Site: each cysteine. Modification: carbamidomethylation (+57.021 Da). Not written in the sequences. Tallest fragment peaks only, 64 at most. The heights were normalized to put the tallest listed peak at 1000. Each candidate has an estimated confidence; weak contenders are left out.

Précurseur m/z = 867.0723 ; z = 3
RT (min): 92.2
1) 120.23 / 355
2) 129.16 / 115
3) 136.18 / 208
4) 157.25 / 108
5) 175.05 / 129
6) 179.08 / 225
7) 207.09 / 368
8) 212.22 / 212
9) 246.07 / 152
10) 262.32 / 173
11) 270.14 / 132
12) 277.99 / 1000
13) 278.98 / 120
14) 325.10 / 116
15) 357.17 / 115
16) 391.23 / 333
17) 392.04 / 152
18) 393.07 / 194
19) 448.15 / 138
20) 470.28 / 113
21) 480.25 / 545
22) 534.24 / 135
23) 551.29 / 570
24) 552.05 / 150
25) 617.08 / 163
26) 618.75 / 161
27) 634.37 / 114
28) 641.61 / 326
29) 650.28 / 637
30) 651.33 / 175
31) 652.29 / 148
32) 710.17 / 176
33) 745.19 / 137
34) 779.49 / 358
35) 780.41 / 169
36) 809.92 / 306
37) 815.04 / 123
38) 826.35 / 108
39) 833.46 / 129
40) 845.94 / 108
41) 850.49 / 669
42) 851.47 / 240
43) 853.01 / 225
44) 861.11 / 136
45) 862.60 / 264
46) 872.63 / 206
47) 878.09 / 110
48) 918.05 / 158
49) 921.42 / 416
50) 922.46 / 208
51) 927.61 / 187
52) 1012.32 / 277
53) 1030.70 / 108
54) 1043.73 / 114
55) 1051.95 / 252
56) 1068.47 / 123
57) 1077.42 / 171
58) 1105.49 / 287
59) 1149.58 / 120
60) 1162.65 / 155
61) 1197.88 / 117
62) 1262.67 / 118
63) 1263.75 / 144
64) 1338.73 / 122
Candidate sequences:
#1 (carb)-YALGEGIEKEEGPDFAAEVASMSR [fairly high, 85%]
Molecular formula: C111H171N29O41S
Precursor error: +1.6 ppm
Matched intensity: 63%
Backbone bonds with an ion: 18 of 23
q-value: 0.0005
Organism: Methylorubrum extorquens
Neutral mass: 2598.195 Da
Order not fixed by the main ion series: I7-E8, K9-E11, G12-D14
What each peak is: 175.05 y1+, 262.32 y2+, 393.07 y3+, 480.25 y4+, 551.29 y5+, 650.28 y6+, 779.49 y7+, 850.49 y8+, 921.42 y9+, 1068.47 y10+, 862.60 y16++, 1012.32 y19++, 207.09 b1+, 277.99 b2+, 391.23 b3+, 448.15 b4+, 634.37 b6+, 1262.67 b11+, 534.24 y5-NH3+, 833.46 y8-NH3+, 918.05 y17-H2O++, 179.08 a1+, 1105.49 y21++ or a10+, 861.11 p-H2O+++, 120.23 imm. F, 136.18 imm. Y, 651.33 y6+ iso1, 780.41 y7+ iso1, 851.47 y8+ iso1, 922.46 y9+ iso1

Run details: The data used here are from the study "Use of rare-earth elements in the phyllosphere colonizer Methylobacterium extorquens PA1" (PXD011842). The biological source of the sample is Methylorubrum extorquens PA1. Experimental condition: strain: PA1; material: bacterial cells. Enzyme used for proteolysis: trypsin. For these measurements the instrument was Orbitrap Fusion and fragmentation was done by HCD. MS2 resolution: low (0.5 m/z tolerance).